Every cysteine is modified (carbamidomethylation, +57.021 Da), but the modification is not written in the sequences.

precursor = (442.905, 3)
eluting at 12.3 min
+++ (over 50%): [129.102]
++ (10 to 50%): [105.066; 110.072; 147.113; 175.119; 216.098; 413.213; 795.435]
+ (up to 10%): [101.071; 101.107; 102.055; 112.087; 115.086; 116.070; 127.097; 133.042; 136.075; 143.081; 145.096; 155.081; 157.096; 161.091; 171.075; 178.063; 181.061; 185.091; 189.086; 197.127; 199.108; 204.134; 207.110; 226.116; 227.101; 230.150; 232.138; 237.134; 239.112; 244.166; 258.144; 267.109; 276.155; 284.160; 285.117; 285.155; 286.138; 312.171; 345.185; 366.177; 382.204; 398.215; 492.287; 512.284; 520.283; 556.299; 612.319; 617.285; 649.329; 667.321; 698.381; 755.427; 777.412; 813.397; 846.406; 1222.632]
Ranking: {"SQSTKPSVVHEK": "99%"}
Chemical formula: C56H95N17O20 | Organism: Canis lupus | Measured neutral mass: 1325.693 Da
Explained peaks: immonium Q = 101.071 | immonium K = 101.107 | immonium E = 102.055 | immonium H = 110.072 | y(1)-18 = 129.102 | y(1) = 147.113 | y(3)^2 = 207.110 | b(2) = 216.098 | y(2)-18 = 258.144 | y(2) = 276.155 | internal-PSV = 284.160 | b(3)-18 = 285.117 | internal-VHE = 366.177 | y(7)^2 = 398.215 | y(3) = 413.213 | y(4) = 512.284 | internal-PSVVH = 520.283 | internal-PSVVHE = 649.329 | y(6) = 698.381 | y(7) = 795.435 | y(11)-17 = 1222.632

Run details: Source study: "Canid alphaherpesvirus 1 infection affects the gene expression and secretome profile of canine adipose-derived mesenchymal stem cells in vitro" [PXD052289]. This one is from Canis lupus familiaris. The study asks how infection with canid alphaherpesvirus 1 changes canine adipose-derived mesenchymal stem cells. Cells from six donor dogs were left uninfected or infected, and the proteins they secreted into serum-free medium over 48 hours were profiled by label-free LC-MS/MS. Sample conditions: material: secretome (conditioned medium) of adipose-derived mesenchymal stem cells; medium: DMEM low glucose. Proteolysis: trypsin. For these measurements the instrument was Q Exactive Plus.